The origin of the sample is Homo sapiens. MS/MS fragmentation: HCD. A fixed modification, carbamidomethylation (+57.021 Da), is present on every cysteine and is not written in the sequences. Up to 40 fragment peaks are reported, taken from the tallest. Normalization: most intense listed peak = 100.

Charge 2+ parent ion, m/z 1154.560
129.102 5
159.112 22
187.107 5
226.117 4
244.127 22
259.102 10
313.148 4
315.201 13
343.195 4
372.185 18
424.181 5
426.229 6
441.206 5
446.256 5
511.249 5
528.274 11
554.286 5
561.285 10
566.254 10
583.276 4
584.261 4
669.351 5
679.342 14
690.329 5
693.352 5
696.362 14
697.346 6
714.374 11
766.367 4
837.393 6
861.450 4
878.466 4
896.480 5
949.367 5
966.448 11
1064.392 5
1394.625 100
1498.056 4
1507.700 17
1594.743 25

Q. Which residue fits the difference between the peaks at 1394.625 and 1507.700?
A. A difference of 113.075 is observed; it matches leucine or isoleucine (L/I), residue mass 113.084.

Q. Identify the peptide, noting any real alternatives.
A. SVGVSGNLSLPTTEEFEDDAIK
Match confidence: 99%

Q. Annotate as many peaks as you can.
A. 129.102 y1-H2O, 159.112 a2, 187.107 b2, 226.117 b3-H2O, 244.127 b3, 259.102 internal-SGN, 315.201 a4, 343.195 b4, 372.185 internal-SGNL, 446.256 y4, 561.285 y5, 583.276 b7-H2O, 584.261 b7-NH3, 690.329 y6, 696.362 b8-H2O, 697.346 b8-NH3, 714.374 b8, 837.393 y7, 896.480 b10-H2O, 1394.625 y12, 1507.700 y13, 1594.743 y14

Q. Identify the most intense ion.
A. m/z 1394.625 is due to y12, that is, the last 12 residues (PTTEEFEDDAIK), charge 1+.